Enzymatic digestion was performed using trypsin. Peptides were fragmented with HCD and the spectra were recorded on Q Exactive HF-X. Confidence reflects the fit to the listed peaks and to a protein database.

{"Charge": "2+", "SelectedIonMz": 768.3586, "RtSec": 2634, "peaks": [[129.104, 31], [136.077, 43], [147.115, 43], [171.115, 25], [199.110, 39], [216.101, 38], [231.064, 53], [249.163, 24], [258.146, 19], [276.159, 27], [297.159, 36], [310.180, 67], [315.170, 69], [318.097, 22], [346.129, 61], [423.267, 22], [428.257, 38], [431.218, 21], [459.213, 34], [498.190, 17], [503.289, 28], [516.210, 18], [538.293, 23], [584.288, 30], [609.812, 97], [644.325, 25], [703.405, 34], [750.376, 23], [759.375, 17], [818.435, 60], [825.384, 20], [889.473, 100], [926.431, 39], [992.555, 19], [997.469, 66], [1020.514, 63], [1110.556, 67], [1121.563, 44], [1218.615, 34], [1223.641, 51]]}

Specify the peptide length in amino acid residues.
The peptide is 14 residues long.

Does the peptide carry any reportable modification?
No.

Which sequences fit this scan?
DDSPTMADSINIEK (prob. 99%)

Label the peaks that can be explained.
y(1)-H2O	129.104
y(1)	147.115
int PT-CO	171.115
int PT	199.110
b(2)	231.064
y(2)-H2O	258.146
y(2)	276.159
int SIN-H2O	297.159
int SIN	315.170
b(3)	318.097
int SINI	428.257
b(5)-H2O	498.190
y(4)	503.289
y(11)²⁺	609.812
y(12)-H2O²⁺	644.325
y(6)	703.405
y(7)	818.435
y(8)	889.473
y(9)	1020.514
y(10)	1121.563
y(11)	1218.615